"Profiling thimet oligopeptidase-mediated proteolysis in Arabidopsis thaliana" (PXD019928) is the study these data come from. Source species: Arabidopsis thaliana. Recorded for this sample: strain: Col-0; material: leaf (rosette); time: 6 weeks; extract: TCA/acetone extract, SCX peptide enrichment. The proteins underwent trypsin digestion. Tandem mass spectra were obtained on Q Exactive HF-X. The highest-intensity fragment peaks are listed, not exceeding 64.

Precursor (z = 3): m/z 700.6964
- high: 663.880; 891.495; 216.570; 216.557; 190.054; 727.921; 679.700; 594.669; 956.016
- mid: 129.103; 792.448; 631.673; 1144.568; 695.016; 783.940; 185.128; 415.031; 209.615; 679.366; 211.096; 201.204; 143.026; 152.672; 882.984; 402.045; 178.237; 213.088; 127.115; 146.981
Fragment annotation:
663.880  y12++
891.495  y16++
190.054  b1
727.921  y13++
679.700  p-CH4SO+++ 13C
594.669  y16+++
956.016  y17++
792.448  y14++
695.016  p-NH3+++
783.940  y14-NH3++
679.366  p-CH4SO+++
882.984  y16-NH3++
Sequence: (ac)-M(ox)EPTEKPSTKPSSRTLPR, 90%
PTMs: acetylation on the N-terminus and oxidation on M1; Error: -0.3 ppm; Explained intensity: 54%; Cleavages seen: 5 of 17; Observed mass: 2099.067 Da; Residues the ladder does not order: P3-T4, P7-R18